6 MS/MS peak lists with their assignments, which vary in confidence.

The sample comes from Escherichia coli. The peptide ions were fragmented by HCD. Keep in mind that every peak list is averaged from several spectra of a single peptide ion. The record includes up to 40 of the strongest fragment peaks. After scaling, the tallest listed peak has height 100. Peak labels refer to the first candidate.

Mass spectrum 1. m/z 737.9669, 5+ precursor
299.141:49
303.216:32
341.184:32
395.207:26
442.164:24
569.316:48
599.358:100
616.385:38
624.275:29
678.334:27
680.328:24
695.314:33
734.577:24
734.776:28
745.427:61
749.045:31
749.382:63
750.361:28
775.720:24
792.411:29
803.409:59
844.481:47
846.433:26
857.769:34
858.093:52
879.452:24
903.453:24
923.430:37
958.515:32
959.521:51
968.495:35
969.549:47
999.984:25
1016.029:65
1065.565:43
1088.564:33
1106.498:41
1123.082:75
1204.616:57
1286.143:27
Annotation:
ion	m/z
y2	303.216
y5	616.385
y6	745.427
y8	959.521
y9	1088.564
y16++	958.515
y17++	1016.029
y18++	1065.565
y19++	1123.082
y20++	1204.616
y20+++	803.409
y21++	1286.143
y21+++	857.769
b6	569.316
b10	968.495
y5-NH3	599.358
int(YYD)	442.164
y21+++ iso1	858.093
Possible peptides:
1) MAIGPVIDNGFYYDVDLDRTLTQEDVEALEKR (90%)
Protein: Threonine--tRNA ligase (thrS, P0A8M3)
Taxon: Escherichia coli
Order not shown by the fragments: M1-V6, I7-G10, L17-Q23, D25-V26, A28-E30, K31-R32

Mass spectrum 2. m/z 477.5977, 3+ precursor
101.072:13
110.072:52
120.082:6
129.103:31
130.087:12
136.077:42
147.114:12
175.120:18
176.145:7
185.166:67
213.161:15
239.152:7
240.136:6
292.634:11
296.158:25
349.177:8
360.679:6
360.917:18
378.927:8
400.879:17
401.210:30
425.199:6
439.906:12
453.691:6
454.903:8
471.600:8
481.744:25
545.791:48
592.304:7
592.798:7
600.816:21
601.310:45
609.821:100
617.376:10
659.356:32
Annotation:
ion	m/z
y1	175.120
y4++	296.158
y5++	360.679
y6++	425.199
y7++	481.744
y8++	545.791
y9++	609.821
y10++	659.356
y10+++	439.906
b2	213.161
y9-H2O++	600.816
y9-NH3++	601.310
a2	185.166
precursor-H2O+++	471.600
imm(Q)	101.072
Possible peptides:
1) LVQKLEEMRER (99%)
Protein: Aerobic respiration control sensor protein ArcB (arcB, P0AEC3)
Taxon: Escherichia coli
Order not shown by the fragments: M8-E10

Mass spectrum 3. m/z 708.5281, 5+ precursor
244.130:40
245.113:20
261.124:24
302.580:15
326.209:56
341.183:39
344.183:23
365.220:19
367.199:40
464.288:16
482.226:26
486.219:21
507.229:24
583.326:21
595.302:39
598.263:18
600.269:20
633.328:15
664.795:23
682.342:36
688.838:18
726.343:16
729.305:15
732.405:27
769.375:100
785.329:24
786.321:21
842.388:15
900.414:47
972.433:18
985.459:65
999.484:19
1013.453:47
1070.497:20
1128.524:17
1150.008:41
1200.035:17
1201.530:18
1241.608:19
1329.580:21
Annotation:
ion	m/z
y3	367.199
y4	482.226
y6	682.342
y7	769.375
y8	900.414
y9	999.484
y10	1128.524
y11	1241.608
y17++	985.459
int(PGGVFH)	595.302
int(PYAEH)	598.263
int(PYAEHM)	729.305
Possible peptides:
1) LQPGGVFHMATDWEPYAEHMLEVMSSIDGYK (90%)
Order not shown by the fragments: L1-E14, P15-M20, S26-I27, G29-K31

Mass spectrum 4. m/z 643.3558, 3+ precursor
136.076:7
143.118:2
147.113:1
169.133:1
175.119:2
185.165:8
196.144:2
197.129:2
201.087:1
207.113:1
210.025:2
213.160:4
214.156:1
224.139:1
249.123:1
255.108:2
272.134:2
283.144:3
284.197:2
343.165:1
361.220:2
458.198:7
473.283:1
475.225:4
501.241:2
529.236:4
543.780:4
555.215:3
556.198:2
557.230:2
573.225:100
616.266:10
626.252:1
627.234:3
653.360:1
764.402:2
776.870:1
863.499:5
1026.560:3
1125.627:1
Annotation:
ion	m/z
y1	147.113
y6	653.360
y8	863.499
y9	1026.560
y10	1125.627
b2	213.160
b3	284.197
y14-H2O++	764.402
a2	185.165
imm(Y)	136.076
Possible peptides:
1) LVAVGN[Deamidated]TFVYPIAGYSKK (90%)
Protein: D-methionine-binding lipoprotein MetQ (metQ, P28635)
Taxon: Escherichia coli
Order not shown by the fragments: L1-V2, V4-F8, P11-I12, A13-K17

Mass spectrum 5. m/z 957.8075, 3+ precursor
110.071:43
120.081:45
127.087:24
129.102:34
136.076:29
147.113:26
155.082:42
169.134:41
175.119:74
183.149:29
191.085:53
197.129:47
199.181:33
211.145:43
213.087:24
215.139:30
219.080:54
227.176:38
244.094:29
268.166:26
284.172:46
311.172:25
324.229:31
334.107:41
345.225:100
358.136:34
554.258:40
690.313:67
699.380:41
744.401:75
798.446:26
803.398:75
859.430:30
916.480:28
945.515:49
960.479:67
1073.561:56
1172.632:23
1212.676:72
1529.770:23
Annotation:
ion	m/z
y1	147.113
y2	284.172
y6	699.380
y7	798.446
y8	945.515
y11	1212.676
b2	219.080
b3	334.107
y1-H2O	129.102
b2-CH4SO	155.082
a2	191.085
int(PGI)	268.166
int(PLL)	324.229
imm(H)	110.071
imm(F)	120.081
Possible peptides:
1) M[Oxidation]ADSSPLLLELN[Deamidated]ENDPGIFVTQSVHK (50%)
2) M[Oxidation]ADSSPLLLELNEN[Deamidated]DPGIFVTQSVHK (40%)
The fragments leave the site open.
Protein: Constitutive ornithine decarboxylase (speC, P21169)
Taxon: Escherichia coli

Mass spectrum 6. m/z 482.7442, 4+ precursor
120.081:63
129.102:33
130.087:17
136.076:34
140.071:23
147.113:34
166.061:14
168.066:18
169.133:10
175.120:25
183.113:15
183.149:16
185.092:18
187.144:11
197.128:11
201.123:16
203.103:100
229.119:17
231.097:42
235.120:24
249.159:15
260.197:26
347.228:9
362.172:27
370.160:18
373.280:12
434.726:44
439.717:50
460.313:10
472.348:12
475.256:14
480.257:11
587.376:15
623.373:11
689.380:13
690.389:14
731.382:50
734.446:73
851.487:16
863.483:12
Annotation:
ion	m/z
y1	147.113
y1-H2O	129.102
y1-NH3	130.087
y2-NH3	201.123
b2-H2O	197.128
a2	187.144
imm(F)	120.081
imm(Y)	136.076
Possible peptides:
1) LTADQTQYHFLSGFTAK (60%)